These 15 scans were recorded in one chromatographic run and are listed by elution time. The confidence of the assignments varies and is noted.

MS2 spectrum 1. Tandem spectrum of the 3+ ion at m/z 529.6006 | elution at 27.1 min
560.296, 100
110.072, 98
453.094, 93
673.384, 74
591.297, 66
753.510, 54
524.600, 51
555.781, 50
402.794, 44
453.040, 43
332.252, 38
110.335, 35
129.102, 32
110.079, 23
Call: not identified

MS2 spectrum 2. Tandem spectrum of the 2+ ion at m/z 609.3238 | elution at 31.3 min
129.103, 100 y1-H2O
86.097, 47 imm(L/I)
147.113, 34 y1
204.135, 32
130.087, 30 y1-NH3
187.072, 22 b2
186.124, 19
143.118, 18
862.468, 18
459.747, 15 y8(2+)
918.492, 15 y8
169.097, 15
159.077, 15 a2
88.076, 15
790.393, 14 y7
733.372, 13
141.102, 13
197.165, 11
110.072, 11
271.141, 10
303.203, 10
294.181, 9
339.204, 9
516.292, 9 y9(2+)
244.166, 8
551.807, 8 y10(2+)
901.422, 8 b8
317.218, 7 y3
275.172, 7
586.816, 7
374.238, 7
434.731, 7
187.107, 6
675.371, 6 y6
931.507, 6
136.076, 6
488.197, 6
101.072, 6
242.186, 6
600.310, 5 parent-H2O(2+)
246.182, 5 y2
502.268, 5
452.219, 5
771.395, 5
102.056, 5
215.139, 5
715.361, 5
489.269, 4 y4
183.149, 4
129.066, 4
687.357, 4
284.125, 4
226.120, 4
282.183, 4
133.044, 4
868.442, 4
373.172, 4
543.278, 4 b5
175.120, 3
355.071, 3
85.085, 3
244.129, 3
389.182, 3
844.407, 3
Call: DALKDSVD(cam)AVK
Reliability: favoured
Alternatives: DALKDSVDAVK(cam) (outside chance)
Too few site-determining ions to place the modification firmly.

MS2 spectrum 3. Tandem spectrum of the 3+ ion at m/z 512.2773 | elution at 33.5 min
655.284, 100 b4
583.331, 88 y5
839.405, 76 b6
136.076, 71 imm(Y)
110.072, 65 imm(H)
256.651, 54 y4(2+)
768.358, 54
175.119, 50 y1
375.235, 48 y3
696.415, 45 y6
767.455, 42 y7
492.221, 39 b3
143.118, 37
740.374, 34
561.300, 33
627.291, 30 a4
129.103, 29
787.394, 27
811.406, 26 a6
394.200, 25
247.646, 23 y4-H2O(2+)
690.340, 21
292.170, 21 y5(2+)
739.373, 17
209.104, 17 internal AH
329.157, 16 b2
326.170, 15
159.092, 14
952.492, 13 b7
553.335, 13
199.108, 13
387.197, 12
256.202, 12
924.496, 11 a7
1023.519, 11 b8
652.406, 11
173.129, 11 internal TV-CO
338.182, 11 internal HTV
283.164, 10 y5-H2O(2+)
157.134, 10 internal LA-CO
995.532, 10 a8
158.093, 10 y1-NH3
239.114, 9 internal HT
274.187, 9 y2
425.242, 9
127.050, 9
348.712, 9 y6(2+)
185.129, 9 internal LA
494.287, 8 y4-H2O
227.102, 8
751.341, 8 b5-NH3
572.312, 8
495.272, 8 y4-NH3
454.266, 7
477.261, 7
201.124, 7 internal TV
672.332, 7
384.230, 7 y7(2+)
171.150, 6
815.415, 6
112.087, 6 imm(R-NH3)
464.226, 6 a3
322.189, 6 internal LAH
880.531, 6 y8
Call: (cam)-RDYYLALAHTVR
Reliability: favoured
Alternatives: -

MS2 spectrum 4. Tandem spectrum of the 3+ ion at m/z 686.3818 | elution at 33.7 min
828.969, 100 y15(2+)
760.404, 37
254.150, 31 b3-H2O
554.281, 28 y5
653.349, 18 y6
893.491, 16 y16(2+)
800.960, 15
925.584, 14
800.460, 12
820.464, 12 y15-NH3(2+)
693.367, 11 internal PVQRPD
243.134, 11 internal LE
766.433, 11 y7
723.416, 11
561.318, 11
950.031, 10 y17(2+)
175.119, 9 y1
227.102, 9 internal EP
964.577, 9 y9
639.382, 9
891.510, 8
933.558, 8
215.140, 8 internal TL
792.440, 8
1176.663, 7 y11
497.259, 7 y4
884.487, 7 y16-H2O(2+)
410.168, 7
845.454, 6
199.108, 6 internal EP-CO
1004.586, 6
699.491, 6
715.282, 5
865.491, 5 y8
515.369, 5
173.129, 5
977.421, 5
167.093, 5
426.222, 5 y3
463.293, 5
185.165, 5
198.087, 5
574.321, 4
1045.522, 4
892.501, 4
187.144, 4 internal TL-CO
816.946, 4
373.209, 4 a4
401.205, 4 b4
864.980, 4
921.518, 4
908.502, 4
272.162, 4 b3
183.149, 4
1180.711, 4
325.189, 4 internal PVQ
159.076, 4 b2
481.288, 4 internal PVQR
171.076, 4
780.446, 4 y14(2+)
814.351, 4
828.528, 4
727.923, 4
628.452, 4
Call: GTLEPVQRPDVVLVGAGH(cam)R
Reliability: favoured
Alternatives: -

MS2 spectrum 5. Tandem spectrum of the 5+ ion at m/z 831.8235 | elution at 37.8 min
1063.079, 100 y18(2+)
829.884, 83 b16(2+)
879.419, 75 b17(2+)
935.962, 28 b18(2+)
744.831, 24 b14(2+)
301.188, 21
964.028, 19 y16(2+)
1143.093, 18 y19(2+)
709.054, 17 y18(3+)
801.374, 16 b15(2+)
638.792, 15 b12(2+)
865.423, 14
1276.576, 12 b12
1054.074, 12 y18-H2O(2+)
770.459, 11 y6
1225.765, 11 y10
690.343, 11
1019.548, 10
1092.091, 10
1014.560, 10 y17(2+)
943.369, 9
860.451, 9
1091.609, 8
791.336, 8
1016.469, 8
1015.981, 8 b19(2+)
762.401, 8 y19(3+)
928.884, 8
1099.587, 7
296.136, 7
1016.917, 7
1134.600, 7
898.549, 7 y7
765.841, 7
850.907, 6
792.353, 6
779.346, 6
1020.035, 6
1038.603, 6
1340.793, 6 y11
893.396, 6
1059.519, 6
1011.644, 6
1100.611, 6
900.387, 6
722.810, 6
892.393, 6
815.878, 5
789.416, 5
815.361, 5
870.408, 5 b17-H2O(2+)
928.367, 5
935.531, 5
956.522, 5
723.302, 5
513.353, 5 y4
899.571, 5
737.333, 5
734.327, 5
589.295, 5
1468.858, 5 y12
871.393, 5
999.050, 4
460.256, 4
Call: (cam)-KPPDAGGC(cam)LHADPDLGVLC(cam)PTGC(cam)QLQDTLLKQERPIK
Reliability: outside chance
Alternatives: KPPDAGGC(cam)LH(cam)ADPDLGVLC(cam)PTGC(cam)QLQDTLLKQERPIK (outside chance)
Too few site-determining ions to place the modification firmly.

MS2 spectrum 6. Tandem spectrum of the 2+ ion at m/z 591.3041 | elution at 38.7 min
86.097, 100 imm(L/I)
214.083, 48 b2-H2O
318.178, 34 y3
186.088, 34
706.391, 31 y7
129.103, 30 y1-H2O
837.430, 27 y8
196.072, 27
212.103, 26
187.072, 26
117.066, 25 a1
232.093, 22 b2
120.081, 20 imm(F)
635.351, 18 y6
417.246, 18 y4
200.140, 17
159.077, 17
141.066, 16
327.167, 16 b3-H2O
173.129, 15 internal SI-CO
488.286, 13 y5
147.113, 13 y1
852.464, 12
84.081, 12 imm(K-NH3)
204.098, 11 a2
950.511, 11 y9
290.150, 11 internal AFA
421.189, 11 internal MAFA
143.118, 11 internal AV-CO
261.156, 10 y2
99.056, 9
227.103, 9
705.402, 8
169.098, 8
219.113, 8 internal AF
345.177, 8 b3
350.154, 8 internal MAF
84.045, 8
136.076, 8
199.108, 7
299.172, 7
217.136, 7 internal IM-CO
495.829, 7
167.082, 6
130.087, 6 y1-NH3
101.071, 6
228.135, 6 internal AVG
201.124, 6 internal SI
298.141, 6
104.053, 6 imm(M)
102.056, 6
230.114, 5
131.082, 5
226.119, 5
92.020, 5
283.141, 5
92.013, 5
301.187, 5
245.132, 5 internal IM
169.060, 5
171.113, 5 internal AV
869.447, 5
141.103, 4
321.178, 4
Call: (cam)-SSIMAFAVGNK
Reliability: favoured
Alternatives: -

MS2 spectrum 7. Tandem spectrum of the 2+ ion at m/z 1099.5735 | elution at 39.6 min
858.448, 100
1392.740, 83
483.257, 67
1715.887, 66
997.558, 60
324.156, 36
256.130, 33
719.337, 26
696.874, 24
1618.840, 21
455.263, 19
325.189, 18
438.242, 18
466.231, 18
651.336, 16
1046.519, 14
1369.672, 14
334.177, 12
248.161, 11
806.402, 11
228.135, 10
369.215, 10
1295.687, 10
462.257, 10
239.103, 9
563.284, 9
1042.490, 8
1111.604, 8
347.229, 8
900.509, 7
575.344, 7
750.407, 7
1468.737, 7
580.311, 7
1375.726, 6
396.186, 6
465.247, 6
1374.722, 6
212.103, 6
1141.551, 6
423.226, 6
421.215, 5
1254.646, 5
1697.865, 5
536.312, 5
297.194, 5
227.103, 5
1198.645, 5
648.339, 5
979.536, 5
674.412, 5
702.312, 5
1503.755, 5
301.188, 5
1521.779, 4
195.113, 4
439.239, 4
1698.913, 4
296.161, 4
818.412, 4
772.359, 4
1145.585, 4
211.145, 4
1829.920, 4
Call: unidentified

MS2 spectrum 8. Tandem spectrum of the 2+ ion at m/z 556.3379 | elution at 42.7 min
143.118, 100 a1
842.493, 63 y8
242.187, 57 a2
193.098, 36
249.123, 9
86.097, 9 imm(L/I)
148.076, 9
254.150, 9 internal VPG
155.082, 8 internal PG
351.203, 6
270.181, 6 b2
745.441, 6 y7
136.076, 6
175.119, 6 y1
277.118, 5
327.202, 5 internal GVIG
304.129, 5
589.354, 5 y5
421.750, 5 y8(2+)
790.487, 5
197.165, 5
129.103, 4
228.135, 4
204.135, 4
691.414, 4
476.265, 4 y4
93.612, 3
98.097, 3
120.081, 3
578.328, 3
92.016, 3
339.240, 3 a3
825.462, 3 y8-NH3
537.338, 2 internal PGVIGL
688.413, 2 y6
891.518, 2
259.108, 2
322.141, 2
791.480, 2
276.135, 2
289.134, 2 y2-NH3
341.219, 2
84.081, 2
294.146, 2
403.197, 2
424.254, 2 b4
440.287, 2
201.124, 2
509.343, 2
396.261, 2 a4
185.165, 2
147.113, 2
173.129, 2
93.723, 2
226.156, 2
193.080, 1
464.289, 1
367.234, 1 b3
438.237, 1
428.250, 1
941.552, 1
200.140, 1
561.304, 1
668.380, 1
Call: (cam)-IVPGVIGLMR
Reliability: favoured
Alternatives: -

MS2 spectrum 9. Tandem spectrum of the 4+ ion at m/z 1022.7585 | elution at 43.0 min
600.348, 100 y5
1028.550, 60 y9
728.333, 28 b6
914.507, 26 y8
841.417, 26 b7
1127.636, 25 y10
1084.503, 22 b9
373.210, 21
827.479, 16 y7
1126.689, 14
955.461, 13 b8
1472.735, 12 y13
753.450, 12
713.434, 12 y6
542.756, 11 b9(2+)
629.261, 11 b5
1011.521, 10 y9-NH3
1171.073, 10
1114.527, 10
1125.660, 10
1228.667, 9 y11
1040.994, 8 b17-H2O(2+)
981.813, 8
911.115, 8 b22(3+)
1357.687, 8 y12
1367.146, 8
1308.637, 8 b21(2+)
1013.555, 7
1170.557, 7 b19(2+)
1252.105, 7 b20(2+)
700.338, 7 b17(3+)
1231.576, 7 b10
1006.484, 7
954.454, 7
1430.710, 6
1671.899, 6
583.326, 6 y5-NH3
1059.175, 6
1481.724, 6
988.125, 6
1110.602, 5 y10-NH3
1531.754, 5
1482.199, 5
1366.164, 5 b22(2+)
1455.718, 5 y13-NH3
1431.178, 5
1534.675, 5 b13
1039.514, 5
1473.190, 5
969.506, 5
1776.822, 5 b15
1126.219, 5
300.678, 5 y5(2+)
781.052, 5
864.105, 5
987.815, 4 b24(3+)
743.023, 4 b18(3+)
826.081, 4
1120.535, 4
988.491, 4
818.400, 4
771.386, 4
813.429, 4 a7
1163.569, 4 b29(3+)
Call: RDNENVINEFSSELEKH(cam)QLYIDETVNSNIPTNLR
Reliability: uncertain
Alternatives: RDNENVINEFSSELEK(cam)HQLYIDETVNSNIPTNLR (outside chance)
Too few site-determining ions to place the modification firmly.

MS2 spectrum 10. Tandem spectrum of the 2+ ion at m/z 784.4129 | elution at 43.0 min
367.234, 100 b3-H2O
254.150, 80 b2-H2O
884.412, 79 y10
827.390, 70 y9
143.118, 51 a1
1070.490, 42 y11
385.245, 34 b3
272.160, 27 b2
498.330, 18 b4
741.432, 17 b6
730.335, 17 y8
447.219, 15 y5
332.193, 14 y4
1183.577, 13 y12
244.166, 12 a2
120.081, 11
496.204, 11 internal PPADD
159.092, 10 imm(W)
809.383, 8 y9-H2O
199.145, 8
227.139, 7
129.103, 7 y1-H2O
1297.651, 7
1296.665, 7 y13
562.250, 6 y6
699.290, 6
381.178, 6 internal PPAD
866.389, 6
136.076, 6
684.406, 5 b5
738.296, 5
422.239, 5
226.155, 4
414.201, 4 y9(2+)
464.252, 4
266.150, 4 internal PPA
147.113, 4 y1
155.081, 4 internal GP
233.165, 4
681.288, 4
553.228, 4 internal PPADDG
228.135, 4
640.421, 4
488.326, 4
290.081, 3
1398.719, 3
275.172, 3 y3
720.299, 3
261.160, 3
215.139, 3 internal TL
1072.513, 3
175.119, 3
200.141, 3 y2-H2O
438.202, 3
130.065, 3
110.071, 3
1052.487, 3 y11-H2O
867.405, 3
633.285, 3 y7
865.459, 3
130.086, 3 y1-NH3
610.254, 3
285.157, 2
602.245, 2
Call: (cam)-ITLLWGPPADDGGAK
Reliability: favoured
Alternatives: -

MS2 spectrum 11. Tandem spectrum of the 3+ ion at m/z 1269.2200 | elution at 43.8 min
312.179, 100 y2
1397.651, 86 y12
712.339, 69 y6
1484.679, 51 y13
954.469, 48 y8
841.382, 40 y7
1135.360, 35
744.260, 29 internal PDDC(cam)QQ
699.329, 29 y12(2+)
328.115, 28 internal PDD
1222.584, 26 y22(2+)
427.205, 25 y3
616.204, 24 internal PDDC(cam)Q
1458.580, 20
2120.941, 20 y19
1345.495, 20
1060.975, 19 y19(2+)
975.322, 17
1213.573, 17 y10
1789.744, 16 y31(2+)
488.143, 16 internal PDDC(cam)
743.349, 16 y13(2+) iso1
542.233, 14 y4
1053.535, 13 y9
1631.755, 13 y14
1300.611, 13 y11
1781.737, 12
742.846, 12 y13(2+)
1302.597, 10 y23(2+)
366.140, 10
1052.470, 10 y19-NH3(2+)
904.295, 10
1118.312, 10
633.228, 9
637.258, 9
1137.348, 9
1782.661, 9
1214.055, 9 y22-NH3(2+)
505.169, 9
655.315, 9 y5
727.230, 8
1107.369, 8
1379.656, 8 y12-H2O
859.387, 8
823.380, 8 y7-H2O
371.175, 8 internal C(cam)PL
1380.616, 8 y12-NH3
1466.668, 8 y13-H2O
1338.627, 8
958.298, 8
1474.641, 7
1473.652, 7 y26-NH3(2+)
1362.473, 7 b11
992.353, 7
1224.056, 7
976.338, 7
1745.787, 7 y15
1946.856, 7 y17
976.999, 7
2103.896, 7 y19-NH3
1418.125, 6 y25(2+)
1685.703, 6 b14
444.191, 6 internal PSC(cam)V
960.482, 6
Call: (cam)-GLPDDC(cam)QQC(cam)AC(cam)PLISSSNNFSPSC(cam)VLEGLDDHR
Reliability: uncertain
Alternatives: -

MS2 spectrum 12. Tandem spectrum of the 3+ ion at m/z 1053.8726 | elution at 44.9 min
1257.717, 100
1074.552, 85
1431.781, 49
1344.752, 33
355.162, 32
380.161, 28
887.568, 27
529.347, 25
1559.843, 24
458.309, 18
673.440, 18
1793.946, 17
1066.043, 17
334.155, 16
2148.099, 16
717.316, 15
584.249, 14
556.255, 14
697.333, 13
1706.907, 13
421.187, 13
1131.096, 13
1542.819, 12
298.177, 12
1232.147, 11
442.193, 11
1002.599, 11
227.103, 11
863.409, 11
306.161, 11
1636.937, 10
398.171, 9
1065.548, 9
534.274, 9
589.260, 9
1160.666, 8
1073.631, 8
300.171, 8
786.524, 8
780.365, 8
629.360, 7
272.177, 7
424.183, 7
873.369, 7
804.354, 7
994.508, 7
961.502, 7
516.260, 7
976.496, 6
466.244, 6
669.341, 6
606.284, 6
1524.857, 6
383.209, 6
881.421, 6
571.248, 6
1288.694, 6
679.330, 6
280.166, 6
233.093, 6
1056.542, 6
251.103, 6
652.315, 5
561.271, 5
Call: no peptide assigned

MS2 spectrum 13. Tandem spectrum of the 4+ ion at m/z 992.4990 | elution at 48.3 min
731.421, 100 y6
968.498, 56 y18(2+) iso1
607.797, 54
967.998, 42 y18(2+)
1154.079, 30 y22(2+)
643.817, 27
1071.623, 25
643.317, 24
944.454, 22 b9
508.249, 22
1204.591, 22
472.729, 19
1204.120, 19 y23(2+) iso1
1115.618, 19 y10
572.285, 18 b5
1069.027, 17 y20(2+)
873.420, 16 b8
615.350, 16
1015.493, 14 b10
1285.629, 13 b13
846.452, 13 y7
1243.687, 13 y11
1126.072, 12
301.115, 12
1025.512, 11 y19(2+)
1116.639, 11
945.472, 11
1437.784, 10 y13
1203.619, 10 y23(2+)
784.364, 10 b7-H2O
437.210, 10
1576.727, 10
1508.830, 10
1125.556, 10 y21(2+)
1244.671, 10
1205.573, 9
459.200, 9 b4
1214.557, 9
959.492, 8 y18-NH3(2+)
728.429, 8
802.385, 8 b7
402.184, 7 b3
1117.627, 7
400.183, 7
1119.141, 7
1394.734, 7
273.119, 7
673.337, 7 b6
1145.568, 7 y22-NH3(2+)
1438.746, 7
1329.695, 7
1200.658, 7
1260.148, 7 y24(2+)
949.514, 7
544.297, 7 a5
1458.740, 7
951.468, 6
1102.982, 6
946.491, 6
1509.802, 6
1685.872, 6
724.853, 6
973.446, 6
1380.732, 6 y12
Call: (cam)-ALC(cam)GLTEAAAQAAYLVGISDPNSQAGHQGLVDPIQFAR
Reliability: uncertain
Alternatives: -

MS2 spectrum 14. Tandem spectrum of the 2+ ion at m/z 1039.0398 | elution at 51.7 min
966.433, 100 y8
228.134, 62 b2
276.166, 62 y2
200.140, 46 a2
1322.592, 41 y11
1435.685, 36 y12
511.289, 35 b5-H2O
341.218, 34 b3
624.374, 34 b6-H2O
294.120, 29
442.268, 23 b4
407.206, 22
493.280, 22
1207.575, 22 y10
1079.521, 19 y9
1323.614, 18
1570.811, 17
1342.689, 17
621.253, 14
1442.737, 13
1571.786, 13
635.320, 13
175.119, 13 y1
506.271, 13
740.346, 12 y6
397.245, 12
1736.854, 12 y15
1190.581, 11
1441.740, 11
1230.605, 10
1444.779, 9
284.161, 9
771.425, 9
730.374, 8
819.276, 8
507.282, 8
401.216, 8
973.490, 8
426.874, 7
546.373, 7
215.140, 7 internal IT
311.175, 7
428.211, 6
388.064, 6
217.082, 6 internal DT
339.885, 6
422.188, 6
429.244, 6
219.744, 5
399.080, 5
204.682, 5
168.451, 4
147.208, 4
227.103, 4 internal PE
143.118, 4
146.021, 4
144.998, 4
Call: (cam)-AVITSLLDQIPEMFADTR
Reliability: favoured
Alternatives: -

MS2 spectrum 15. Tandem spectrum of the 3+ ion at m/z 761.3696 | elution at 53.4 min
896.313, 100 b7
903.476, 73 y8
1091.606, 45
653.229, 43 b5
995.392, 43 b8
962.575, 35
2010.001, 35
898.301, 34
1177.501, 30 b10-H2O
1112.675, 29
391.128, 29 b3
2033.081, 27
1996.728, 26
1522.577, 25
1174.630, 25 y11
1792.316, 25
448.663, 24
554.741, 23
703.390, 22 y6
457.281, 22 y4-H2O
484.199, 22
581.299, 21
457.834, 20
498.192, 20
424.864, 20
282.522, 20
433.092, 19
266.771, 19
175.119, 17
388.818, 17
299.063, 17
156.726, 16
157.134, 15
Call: (cam)-AM(ox)DFDQDVLSALAEVEQLSK
Reliability: uncertain
Alternatives: -

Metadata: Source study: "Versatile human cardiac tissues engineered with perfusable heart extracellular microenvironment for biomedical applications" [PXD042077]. This one is from Sus scrofa domesticus. Conditions of this sample: material: decellularized heart extracellular matrix hydrogel. For digestion, trypsin was used. Instrument and fragmentation method: Q Exactive HF, HCD.